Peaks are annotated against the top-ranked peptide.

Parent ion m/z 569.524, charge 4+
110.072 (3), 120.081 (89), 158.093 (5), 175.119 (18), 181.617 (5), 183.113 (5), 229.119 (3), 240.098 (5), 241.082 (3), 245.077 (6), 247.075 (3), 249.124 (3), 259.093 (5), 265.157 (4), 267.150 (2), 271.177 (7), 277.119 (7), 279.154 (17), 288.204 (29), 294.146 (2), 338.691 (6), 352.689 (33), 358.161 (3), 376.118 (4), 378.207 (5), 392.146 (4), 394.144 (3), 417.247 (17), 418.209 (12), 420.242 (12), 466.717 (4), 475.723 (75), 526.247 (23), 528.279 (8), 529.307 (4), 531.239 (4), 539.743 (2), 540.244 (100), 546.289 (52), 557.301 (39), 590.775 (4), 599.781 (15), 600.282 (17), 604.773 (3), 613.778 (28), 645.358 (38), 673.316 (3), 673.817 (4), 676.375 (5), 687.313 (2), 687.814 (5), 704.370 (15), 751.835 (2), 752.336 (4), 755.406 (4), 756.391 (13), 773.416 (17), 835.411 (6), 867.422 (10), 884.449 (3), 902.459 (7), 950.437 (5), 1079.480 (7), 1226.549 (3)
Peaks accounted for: 175.119 -> y1 +R | 288.204 -> y2 +I | 417.247 -> y3 +E | 546.289 -> y4 +E | 645.358 -> y5 +V | 773.416 -> y6 +Q | 902.459 -> y7 +E | 420.242 -> b1 +(tmtpro)-D | 557.301 -> b2 +H | 279.154 -> b2++ | 704.370 -> b3 +F | 352.689 -> b3++ | 835.411 -> b4 +M | 418.209 -> b4++ | 950.437 -> b5 +D | 475.723 -> b5++ | 1079.480 -> b6 +E | 540.244 -> b6++ | 1226.549 -> b7 +F | 613.778 -> b7++ | 687.313 -> b8++ +F | 751.835 -> b9++ +E | 158.093 -> y1-NH3 | 271.177 -> y2-NH3 | 528.279 -> y4-H2O | 755.406 -> y6-H2O | 756.391 -> y6-NH3 | 378.207 -> y6-H2O++ | 884.449 -> y7-H2O | 466.717 -> b5-H2O++ | 531.239 -> b6-H2O++ | 604.773 -> b7-H2O++ | 529.307 -> a2 | 676.375 -> a3 | 229.119 -> internal VE | 241.082 -> internal EE-H2O | 245.077 -> internal DE | 247.075 -> internal MD | 249.124 -> internal EF-CO | 259.093 -> internal EE | 277.119 -> internal EF | 358.161 -> internal VEE | 376.118 -> internal MDE | 392.146 -> internal DEF | 394.144 -> internal FMD | 110.072 -> imm(H) | 120.081 -> imm(F) | 752.336 -> b9++ 13C
Peptide: (tmtpro)-DHFMDEFFEQVEEIR, probability 0.99
Theoretical neutral mass: 2274.0588 Da; Explained intensity: 87%; Protein match: Syntaxin-1B (Stx1b, P61264); Position in protein: 26-40; Taxon: Mus musculus; Precursor neutral mass: 2274.067 Da; Stretches of unproven order: none

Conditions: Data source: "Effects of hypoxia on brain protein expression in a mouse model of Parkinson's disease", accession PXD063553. Sample: Mus musculus. Experimental condition: strain: C57BL/6J; material: substantia nigra; extract: phosphopeptide enrichment (Fe-NTA); method: TMTpro multiplex, Orbitrap LC-MS/MS; mixed conditions: alpha-synuclein monomer or preformed fibril injection, normoxia (21% oxygen) or hypoxia (11% oxygen). Enzyme used for proteolysis: trypsin. How were the ions fragmented? By HCD.